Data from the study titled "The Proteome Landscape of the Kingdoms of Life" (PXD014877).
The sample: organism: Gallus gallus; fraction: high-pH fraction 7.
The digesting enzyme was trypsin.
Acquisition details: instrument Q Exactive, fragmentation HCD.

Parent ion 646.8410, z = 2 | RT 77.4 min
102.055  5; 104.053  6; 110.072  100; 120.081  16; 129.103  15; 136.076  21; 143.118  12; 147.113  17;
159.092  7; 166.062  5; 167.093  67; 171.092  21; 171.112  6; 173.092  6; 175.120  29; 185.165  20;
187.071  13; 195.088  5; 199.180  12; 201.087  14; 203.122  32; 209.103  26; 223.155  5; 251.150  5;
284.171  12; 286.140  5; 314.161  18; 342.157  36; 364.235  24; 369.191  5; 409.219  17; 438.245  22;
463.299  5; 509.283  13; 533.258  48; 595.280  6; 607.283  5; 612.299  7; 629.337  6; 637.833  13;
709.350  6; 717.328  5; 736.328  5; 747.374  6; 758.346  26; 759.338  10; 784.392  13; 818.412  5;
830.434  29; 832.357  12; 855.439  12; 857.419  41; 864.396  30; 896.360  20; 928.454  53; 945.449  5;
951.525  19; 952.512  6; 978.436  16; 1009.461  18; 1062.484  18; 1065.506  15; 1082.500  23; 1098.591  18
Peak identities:
147.113 → y1+
284.171 → y2+
438.245 → y4+
509.283 → y5+
951.525 → y9+
1098.591 → y10+
342.157 → b2+
784.392 → b6+
855.439 → b7+
129.103 → y1-H2O+
607.283 → y6-NH3+
167.093 → a1+
314.161 → a2+
637.833 → precursor-H2O++
110.072 → Imm-H
120.081 → Imm-F
Candidates, best first:
1. H[+57.0215]FTILDAPGHK (confidence 0.85)
Theoretical neutral mass: 1291.6673 Da | Error: +0.1 ppm | Share of listed intensity explained: 35% | Backbone bonds with an ion: 6 of 10 | Measured neutral mass: 1291.667 Da